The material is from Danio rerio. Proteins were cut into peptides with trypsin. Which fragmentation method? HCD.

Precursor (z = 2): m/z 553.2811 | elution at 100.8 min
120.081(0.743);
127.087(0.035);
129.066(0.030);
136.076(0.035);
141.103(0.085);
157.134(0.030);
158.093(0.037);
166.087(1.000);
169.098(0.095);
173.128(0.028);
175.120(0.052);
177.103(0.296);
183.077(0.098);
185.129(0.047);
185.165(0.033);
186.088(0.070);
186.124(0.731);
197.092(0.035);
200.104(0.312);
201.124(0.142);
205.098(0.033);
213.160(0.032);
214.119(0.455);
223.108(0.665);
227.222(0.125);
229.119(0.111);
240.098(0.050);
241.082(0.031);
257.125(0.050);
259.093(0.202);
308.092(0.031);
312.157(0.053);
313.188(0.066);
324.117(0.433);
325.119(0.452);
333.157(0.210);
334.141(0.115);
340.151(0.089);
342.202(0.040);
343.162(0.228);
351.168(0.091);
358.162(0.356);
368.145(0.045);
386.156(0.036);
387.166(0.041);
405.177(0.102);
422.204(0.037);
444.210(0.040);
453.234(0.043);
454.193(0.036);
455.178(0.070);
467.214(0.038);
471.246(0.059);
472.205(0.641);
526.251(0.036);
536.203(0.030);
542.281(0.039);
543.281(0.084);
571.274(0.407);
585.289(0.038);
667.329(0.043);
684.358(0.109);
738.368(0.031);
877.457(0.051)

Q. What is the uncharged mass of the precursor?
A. Applying (m/z − 1.00728) × 2 yields 1104.548 Da.

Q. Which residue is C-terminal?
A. F, that is, phenylalanine.

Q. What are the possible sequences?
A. NVEEVIAQGF
Probability correct: 99%

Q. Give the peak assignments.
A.
y1+ 166.087
y2+ 223.108
y3+ 351.168
y4+ 422.204
b2+ 214.119
b3+ 343.162
b4+ 472.205
b5+ 571.274
b6+ 684.358
y2-H2O+ 205.098
y3-H2O+ 333.157
y3-NH3+ 334.141
y4-NH3+ 405.177
b2-NH3+ 197.092
b4-H2O+ 454.193
b4-NH3+ 455.178
b6-NH3+ 667.329
b7-NH3+ 738.368
a2+ 186.124
a4+ 444.210
a5+ 543.281
internal IA-CO 157.134
internal QG-CO 158.093
internal IA 185.129
internal VI-CO 185.165
internal QG 186.088
internal AQ 200.104
internal VE-CO 201.124
internal VI 213.160
internal VE 229.119
internal EE-H2O 241.082
internal AQG 257.125
internal EE 259.093
internal IAQ 313.188
internal VEE-H2O 340.151
internal EVI 342.202
internal VEE 358.162
internal EEVI 471.246
Imm-F 120.081

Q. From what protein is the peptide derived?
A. Large ribosomal subunit protein P2 (rplp2b, A7E2K4), residues 50 to 59.

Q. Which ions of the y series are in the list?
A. y1, y2, y3 and y4.

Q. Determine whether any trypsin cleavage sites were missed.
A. None were missed.